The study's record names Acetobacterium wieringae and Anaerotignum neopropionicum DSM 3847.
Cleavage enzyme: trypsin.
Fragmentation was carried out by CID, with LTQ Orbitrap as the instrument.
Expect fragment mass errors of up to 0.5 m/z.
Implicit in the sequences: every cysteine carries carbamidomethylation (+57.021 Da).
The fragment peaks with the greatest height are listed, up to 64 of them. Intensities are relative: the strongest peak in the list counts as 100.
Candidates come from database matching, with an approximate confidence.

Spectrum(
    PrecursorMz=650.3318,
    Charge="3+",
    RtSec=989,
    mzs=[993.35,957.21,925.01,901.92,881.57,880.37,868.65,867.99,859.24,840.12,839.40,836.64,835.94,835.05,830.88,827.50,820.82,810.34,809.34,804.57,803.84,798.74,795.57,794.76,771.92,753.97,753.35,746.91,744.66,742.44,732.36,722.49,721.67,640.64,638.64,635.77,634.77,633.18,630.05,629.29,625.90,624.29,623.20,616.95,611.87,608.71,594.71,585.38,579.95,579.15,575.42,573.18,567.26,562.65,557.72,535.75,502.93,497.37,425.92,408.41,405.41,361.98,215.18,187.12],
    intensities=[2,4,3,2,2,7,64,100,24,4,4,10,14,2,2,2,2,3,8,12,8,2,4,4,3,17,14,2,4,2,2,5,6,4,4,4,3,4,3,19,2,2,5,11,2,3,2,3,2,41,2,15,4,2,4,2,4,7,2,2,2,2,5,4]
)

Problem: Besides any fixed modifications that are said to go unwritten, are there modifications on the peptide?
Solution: Reportable modification: yes; oxidation on M16.

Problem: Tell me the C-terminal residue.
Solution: Residue: lysine (K).

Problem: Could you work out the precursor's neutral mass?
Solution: Multiplying (m/z − 1.00728) by 3 gives a neutral mass of 1947.974 Da.

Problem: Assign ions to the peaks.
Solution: y4 = 585.38, y6 +SH = 809.34, y7 +A = 880.37, y13^2 = 753.35, y14^2 +T = 803.84, y15^2 +A = 839.40, y16^2 +G = 867.99, y16^3 = 579.15, y17^3 +L = 616.95, b2 +TL = 215.18, b9 = 827.50, b17^2 = 901.92, y4-H2O = 567.26, y16-H2O^3 = 573.18, a2 = 187.12, y16-H2O^2 or y16-NH3^2 = 859.24, y6+i = 810.34, y7+i = 881.57

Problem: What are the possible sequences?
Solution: TLGATPSKAEIASHQM[Oxidation]YK
Confidence: confident
Competing matches: -

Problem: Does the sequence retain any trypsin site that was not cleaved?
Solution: The number of missed sites is 1: after K8.

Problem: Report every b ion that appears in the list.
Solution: b2, b9 and b17.